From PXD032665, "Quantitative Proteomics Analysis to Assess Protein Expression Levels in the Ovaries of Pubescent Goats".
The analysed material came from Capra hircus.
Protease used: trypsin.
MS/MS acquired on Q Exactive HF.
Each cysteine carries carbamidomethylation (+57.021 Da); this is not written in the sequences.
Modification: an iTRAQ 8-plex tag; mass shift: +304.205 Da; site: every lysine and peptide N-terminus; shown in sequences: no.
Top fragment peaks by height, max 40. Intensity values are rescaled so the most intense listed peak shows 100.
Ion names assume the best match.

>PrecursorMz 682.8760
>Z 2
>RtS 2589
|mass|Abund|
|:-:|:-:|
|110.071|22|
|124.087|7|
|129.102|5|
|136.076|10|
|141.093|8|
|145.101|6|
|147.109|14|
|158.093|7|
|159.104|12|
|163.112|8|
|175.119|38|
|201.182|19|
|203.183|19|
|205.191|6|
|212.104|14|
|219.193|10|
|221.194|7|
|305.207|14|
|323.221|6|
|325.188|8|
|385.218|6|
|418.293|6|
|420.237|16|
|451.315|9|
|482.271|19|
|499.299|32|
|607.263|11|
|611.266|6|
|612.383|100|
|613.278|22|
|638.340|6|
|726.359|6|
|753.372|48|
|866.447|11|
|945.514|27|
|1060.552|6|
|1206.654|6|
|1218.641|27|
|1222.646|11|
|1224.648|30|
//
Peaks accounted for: 175.119: y1 +R; 499.299: y4 +PNL; 612.383: y5 +I; 945.514: y8 +FAD; 420.237: b1 +D; 638.340: b3 +FA; 753.372: b4 +D; 866.447: b5 +I; 158.093: y1-NH3; 385.218: y3-NH3; 482.271: y4-NH3; 212.104: internal-PN; 325.188: internal-IPN
Possible identities:
1. DFADIPNLR | 0.99
Modified residues: only the fixed ones | Formula: C54[13C]7H97N16[15N]O18 | Intensity explained: 52% | Backbone bonds with an ion: 5 of 8 | Neutral mass: 1363.737 Da